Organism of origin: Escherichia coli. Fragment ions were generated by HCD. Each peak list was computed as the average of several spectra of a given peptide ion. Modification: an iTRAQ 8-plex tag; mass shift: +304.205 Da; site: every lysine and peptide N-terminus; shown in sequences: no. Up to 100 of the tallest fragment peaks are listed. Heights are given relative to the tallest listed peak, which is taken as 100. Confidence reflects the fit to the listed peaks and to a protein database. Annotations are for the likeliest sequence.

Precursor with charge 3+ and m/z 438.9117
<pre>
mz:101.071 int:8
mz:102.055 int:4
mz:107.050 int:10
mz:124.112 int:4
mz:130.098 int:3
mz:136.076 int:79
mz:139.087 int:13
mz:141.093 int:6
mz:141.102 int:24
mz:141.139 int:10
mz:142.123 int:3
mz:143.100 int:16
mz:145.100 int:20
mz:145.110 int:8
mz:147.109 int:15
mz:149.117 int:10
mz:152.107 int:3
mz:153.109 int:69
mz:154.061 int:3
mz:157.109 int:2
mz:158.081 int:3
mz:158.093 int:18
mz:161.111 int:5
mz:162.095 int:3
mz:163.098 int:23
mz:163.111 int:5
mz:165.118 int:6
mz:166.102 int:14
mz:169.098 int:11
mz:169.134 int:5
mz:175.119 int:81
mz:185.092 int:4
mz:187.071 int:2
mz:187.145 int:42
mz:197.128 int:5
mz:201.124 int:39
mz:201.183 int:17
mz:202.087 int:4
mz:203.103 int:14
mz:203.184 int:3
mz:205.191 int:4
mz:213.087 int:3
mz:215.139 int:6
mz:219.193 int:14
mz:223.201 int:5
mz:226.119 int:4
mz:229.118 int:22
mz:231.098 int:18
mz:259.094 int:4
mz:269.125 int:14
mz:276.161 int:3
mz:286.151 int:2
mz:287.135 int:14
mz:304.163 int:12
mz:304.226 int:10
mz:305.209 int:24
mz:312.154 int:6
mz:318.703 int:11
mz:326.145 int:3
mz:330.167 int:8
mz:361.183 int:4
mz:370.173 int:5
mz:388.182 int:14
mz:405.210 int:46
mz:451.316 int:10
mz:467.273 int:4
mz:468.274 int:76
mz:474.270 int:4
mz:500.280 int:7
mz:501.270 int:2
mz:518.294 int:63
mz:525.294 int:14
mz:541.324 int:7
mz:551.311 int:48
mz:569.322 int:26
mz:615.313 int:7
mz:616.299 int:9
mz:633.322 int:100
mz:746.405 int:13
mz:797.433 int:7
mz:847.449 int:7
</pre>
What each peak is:
- imm E, 102.055
- imm Y, 136.076
- y1-H2O, 157.109
- y1-NH3, 158.093
- y1, 175.119
- internal TI-CO, 187.145
- internal TI-H2O, 197.128
- internal ID-CO, 201.124
- internal TE-CO, 203.103
- internal TE-H2O, 213.087
- internal TI, 215.139
- internal ID, 229.118
- internal TE, 231.098
- y2-H2O, 286.151
- y2-NH3, 287.135
- y2, 304.163
- whole tag, 305.209
- internal TID-H2O, 312.154
- internal TID, 330.167
- y3-NH3, 388.182
- y3, 405.210
- b1, 468.274
- y4-H2O, 500.280
- y4-NH3, 501.270
- y4, 518.294
- a2, 541.324
- b2-H2O, 551.311
- b2, 569.322
- y5-H2O, 615.313
- y5-NH3, 616.299
- y5, 633.322
- y6, 746.405
- b4, 797.433
- y7, 847.449
Proposed sequence: YTIDLTER [99%]
Chemical formula: C51[13C]7H95N14[15N]O19; Cleavages seen: 7 of 7; Species: Escherichia coli; Residues the ladder does not order: none